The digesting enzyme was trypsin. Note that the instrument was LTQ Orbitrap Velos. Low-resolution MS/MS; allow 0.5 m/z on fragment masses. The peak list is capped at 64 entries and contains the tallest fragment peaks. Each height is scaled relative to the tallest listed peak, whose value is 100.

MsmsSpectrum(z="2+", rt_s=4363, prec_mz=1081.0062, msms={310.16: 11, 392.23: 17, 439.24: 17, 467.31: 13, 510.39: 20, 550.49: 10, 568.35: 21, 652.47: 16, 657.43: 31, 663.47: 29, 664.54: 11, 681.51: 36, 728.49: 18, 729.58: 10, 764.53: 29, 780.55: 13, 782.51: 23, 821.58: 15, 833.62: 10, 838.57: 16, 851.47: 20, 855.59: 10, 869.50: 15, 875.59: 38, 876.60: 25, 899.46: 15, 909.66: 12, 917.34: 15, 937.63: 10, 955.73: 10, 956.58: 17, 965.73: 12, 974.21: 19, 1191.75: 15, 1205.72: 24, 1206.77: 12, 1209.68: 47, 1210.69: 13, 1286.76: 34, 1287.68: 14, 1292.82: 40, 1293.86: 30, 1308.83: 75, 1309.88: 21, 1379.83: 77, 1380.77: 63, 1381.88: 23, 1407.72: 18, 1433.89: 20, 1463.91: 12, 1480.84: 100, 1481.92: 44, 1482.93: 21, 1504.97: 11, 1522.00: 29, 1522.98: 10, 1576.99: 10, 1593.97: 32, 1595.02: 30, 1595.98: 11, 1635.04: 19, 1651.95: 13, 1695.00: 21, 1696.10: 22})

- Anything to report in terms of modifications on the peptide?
  No, nothing to report.

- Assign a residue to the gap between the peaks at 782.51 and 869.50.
  The spacing of 86.99 matches serine (S), whose residue mass is 87.03.

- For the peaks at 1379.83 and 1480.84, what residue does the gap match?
  Peak-to-peak difference 101.01; matches threonine (T), residue mass 101.05.

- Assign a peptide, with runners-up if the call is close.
  VDDHTLTSSNTDFAFSLYK
Conf.: 0.99
Other possibilities: n/a

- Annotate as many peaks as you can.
  310.16 [y2], 439.24 [a4], 467.31 [b4], 510.39 [y4], 550.49 [b5-H2O], 568.35 [b5], 657.43 [y5], 663.47 [b6-H2O], 664.54 [b6-H2O iso1], 681.51 [b6], 728.49 [y6], 729.58 [y6 iso1], 764.53 [b7-H2O], 782.51 [b7], 851.47 [b8-H2O], 869.50 [b8], 875.59 [y7], 876.60 [y7 iso1], 956.58 [b9], 974.21 [y17^2], 1205.72 [y10], 1206.77 [y10 iso1], 1286.76 [b12], 1287.68 [b12 iso1], 1292.82 [y11], 1293.86 [y11 iso1], 1379.83 [y12], 1380.77 [y12 iso1], 1433.89 [b13], 1480.84 [y13], 1481.92 [y13 iso1], 1504.97 [b14], 1593.97 [y14], 1595.02 [y14 iso1], 1651.95 [b15], 1695.00 [y15], 1696.10 [y15 iso1]

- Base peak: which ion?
  m/z 1480.84 is y13: the last 13 residues (TSSNTDFAFSLYK), charge 1+.